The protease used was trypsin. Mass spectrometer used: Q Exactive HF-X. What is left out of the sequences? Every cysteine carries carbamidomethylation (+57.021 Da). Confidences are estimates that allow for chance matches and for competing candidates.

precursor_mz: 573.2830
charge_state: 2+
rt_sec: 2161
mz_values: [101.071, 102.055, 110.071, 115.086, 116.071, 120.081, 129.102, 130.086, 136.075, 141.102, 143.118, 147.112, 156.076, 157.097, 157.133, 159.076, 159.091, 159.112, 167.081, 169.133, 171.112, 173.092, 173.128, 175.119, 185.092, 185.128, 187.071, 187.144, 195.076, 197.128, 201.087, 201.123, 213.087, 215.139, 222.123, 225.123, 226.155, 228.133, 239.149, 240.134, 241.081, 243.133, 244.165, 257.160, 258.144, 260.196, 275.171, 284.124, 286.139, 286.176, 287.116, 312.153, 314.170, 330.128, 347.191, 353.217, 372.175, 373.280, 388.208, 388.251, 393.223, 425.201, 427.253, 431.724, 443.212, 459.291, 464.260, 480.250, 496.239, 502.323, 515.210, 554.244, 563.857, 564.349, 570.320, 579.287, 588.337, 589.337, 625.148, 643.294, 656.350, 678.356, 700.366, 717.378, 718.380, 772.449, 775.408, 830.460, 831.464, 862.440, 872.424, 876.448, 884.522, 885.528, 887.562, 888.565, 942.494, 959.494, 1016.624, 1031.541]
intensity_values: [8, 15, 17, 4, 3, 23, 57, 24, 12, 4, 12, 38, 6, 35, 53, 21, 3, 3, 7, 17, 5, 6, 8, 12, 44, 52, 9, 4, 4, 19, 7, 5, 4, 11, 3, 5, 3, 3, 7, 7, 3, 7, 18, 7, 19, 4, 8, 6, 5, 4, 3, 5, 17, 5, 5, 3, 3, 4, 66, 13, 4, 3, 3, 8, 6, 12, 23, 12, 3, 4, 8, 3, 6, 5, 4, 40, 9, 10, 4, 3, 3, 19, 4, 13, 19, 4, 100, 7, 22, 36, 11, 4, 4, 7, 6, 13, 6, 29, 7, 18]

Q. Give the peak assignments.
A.
y1 +R	175.119
y3 +AF	393.223
y4 +A	464.260
y5 +D	579.287
y6 +V	678.356
y7 +P	775.408
y7^2+	388.208
y8 +S	862.440
y8^2+	431.724
y9 +P	959.494
y9^2+	480.250
b2 +DA	187.071
b3 +P	284.124
a2	159.076
internal VDA	286.139
internal PVD	312.153
internal PSPVD	496.239
immonium F	120.081

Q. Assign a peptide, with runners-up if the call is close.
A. DAPSPVDAAFR, confident
Probably co-isolated: LAELEEALQK [z=2] - y1 147.112, b2 185.128, y2 275.171, b3 314.170, b4 427.253, y4 459.291, y5 588.337, y6 717.378, y7 830.460